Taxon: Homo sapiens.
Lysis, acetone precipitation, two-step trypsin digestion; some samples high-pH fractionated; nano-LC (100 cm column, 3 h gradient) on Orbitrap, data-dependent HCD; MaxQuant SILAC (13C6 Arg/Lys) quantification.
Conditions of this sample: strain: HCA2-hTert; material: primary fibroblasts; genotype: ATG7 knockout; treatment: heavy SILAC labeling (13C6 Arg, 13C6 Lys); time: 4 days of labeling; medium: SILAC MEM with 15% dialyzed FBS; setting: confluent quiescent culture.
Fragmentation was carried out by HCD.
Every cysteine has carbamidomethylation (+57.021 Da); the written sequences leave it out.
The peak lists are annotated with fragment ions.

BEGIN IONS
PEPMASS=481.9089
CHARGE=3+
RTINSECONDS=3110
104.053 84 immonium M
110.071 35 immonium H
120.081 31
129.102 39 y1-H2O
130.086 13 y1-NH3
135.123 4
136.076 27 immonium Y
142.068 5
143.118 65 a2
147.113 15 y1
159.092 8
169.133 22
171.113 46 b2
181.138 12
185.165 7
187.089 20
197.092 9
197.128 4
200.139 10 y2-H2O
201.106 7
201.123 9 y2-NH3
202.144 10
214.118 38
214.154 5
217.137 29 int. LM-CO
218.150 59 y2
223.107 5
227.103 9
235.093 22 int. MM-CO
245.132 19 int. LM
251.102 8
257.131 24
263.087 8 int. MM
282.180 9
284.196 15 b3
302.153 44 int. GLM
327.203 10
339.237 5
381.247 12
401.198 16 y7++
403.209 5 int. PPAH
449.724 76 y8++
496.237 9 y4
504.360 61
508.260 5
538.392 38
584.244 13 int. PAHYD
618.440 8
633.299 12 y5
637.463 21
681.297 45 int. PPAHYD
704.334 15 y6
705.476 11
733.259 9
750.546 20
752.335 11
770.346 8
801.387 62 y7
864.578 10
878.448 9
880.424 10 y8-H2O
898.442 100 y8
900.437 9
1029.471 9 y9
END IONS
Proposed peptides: {"LGLMMPPAHYDAK": 0.99}
Mods: none
Calculated mass: 1442.7050 Da
Precursor mass error: -0.1 ppm
Backbone bonds with an ion: 10 of 12
Protein: Annexin A6 (ANXA6, P08133)
Species: Homo sapiens
Order not shown by the fragments: L1-G2, Y10-D11